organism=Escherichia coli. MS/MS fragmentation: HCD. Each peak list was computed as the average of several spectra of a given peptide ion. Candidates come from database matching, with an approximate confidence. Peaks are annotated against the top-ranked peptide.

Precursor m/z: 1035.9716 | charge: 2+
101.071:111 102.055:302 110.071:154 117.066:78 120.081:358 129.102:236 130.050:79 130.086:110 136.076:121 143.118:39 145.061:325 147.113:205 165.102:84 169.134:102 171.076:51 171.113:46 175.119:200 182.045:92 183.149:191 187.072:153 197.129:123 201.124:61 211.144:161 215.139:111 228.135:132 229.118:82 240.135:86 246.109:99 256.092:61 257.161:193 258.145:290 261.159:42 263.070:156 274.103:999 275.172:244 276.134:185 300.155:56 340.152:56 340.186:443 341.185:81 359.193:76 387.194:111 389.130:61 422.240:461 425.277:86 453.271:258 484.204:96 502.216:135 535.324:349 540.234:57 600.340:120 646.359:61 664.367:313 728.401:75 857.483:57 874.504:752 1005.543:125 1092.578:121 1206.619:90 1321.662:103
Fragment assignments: 147.113 y1 +K; 275.172 y2 +Q; 422.240 y3 +F; 535.324 y4 +L; 664.367 y5 +E; 874.504 y7 +PI; 1005.543 y8 +M; 1092.578 y9 +S; 1206.619 y10 +N; 145.061 b2 +SG; 274.103 b3 +E; 502.216 b5 +ID; 129.102 y1-H2O; 130.086 y1-NH3; 257.161 y2-H2O; 258.145 y2-NH3; 646.359 y5-H2O; 857.483 y7-NH3; 256.092 b3-H2O; 484.204 b5-H2O; 117.066 a2; 246.109 a3; 183.149 internal-PI-CO; 187.072 internal-GE; 201.124 internal-ID-CO; 211.144 internal-PI; 229.118 internal-ID; 261.159 internal-LF; 263.070 internal-DM(ox); 276.134 internal-FQ; 300.155 internal-GEI; 340.186 internal-PIE; 453.271 internal-PIEL; 600.340 internal-PIELF; 728.401 internal-PIELFQ; 101.071 imm. Q; 102.055 imm. E; 120.081 imm. F; 341.185 internal-PIE+i
Shortlist:
1) SGEIDM(ox)TN(deam)NSMPIELFQK 90%
2) SGEIDM(ox)TNN(deam)SMPIELFQK 5%
The fragments leave the site open.
PTMs: oxidation on M6 and deamidation on N8; Calculated mass: 2069.9286 Da; Explained intensity: 81%; Backbone bonds with an ion: 12 of 17; Protein match: Periplasmic oligopeptide-binding protein OppA (oppA, P23843); Organism: Escherichia coli